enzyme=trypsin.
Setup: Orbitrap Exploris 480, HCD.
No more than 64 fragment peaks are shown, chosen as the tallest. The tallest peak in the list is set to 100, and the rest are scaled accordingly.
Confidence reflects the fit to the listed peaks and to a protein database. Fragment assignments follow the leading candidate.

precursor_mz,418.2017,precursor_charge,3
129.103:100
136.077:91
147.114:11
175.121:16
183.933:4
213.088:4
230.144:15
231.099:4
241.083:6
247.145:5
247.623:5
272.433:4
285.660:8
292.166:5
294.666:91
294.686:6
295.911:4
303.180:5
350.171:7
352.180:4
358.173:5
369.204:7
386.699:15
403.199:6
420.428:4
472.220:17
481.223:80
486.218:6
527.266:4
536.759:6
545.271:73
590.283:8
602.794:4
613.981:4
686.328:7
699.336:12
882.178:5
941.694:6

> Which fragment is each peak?
175.121: y1
303.180: y2
230.144: y3 2+
294.666: y4 2+
352.180: y5 2+
481.223: y7 2+
545.271: y8 2+
292.166: b2
285.660: y4-H2O 2+
686.328: y5-NH3
472.220: y7-H2O 2+
536.759: y8-NH3 2+
403.199: b3-H2O
136.077: immonium Y

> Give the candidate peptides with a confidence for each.
1. YKEEDERQR	0.99

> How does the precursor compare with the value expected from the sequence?
The calculated value is m/z 418.2021, and the resulting error is -0.9 ppm.

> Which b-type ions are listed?
b2.